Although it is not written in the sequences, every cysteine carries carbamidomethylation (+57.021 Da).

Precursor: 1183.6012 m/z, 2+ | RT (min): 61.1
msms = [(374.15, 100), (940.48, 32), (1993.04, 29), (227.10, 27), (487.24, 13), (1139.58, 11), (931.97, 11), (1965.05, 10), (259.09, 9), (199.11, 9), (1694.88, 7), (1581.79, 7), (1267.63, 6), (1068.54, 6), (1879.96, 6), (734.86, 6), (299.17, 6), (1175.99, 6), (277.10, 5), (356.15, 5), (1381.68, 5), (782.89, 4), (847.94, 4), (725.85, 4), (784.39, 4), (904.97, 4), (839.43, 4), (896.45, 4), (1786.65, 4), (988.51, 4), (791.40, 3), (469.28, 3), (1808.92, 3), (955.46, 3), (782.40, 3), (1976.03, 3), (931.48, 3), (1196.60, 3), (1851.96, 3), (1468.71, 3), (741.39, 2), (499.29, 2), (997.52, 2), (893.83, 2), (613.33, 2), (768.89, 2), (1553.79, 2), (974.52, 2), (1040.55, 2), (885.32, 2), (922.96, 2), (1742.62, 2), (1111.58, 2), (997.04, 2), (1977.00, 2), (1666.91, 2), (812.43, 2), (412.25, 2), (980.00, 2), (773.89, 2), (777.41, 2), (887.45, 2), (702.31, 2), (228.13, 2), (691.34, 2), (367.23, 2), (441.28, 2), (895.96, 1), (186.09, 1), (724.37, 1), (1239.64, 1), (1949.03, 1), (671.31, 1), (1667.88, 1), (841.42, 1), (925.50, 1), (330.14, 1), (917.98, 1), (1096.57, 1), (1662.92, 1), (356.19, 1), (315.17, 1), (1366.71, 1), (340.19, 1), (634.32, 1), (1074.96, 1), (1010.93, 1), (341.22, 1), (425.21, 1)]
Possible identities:
* TNDRPSIGNLAGANSLLNALPEE, 95%
* TNDPRSIGNLAGANSLLNALPEE, 5%
PTMs: none
Molecular formula: C99H164N30O37
Calculated mass: 2365.1874 Da
Share of listed intensity explained: 85%
Backbone bonds with an ion: 16 of 22
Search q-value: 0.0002
Measured neutral mass: 2365.188 Da
Specificity: one end was not made by the enzyme
What each peak is (top candidate):
- y3, 374.15
- b19++, 940.48
- b20, 1993.04
- internal-PE, 227.10
- y4, 487.24
- b11, 1139.58
- b19-NH3++, 931.97
- a20, 1965.05
- y2-H2O, 259.09
- internal-PE-CO, 199.11
- b17, 1694.88
- b16, 1581.79
- b13, 1267.63
- b10, 1068.54
- b19, 1879.96
- b15++, 734.86
- internal-NLA, 299.17
- y2, 277.10
- y3-H2O, 356.15
- b14, 1381.68
- b16-NH3++, 782.89
- b17++, 847.94
- b15-H2O++, 725.85
- b7, 784.39
- b18++, 904.97
- b17-NH3++, 839.43
- b18-NH3++, 896.45
- b20-NH3++, 988.51
- b16++, 791.40
- b18, 1808.92
- b9, 955.46
- b16-H2O++, 782.40
- b20-NH3, 1976.03
- b19-H2O++, 931.48
- b12, 1196.60
- a19, 1851.96
- b15, 1468.71
- a16, 1553.79
- a10, 1040.55
- internal-LLNA, 412.25
- internal-NL, 228.13
- b14++, 691.34
- b18-H2O++, 895.96
- internal-AN, 186.09
- a13, 1239.64
- b6, 671.31
- b8, 841.42
- internal-GANS, 330.14
- internal-GNLA, 356.19
- internal-NSL, 315.17
- internal-LPE, 340.19
- b13++, 634.32
- internal-LLN, 341.22

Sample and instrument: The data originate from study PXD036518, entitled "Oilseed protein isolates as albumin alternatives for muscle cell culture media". The proteins underwent trypsin digestion. How were the spectra acquired? On Orbitrap Exploris 480, using HCD.